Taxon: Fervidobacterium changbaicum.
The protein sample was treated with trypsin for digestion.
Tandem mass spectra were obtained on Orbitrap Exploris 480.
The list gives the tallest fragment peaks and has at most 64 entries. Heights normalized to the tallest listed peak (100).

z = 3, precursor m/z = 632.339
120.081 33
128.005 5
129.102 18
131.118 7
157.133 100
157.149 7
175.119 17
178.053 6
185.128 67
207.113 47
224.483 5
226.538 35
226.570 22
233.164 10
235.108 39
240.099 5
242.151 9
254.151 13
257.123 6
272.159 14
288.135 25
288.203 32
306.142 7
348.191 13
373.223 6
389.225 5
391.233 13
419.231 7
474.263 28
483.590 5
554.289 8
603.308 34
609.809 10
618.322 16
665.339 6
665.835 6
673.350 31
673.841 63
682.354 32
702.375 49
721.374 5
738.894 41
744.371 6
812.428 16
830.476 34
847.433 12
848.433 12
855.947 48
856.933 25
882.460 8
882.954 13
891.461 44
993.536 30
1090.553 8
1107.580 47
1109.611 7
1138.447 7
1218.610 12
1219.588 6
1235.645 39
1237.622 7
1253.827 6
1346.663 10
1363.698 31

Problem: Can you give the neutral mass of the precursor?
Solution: 1893.995 Da; that is (m/z − 1.00728) times 3.

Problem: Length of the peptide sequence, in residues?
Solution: Length: 16 residues.

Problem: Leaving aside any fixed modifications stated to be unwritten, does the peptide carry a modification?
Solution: No reportable modification.

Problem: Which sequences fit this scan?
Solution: IASFIQQNYKVEGELR (confidence 99%)

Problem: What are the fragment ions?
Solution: 175.119: y1, 288.203: y2, 474.263: y4, 603.308: y5, 702.375: y6, 830.476: y7, 993.536: y8, 1107.580: y9, 554.289: y9++, 1235.645: y10, 618.322: y10++, 1363.698: y11, 682.354: y11++, 738.894: y12++, 812.428: y13++, 855.947: y14++, 891.461: y15++, 185.128: b2, 272.159: b3, 419.231: b4, 1090.553: y9-NH3, 1218.610: y10-NH3, 609.809: y10-NH3++, 1346.663: y11-NH3, 673.350: y11-H2O++, 673.841: y11-NH3++, 847.433: y14-NH3++, 882.460: y15-H2O++, 882.954: y15-NH3++, 254.151: b3-H2O, 157.133: a2, 391.233: a4, 207.113: internal SF-CO, 235.108: internal SF, 242.151: internal IQ, 257.123: internal QQ, 288.135: internal ASF-H2O, 306.142: internal ASF, 348.191: internal SFI, 120.081: imm(F)

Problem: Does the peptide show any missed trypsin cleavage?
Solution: The peptide has 1, after K10.

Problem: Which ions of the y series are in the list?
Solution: y1, y2, y4, y5, y6, y7, y8, y9, y10, y11, y12, y13, y14 and y15.

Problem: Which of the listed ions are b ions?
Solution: b2, b3 and b4.

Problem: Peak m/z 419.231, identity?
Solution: m/z 419.231 is assigned as b4, that is, the first 4 residues (IASF), charge 1+.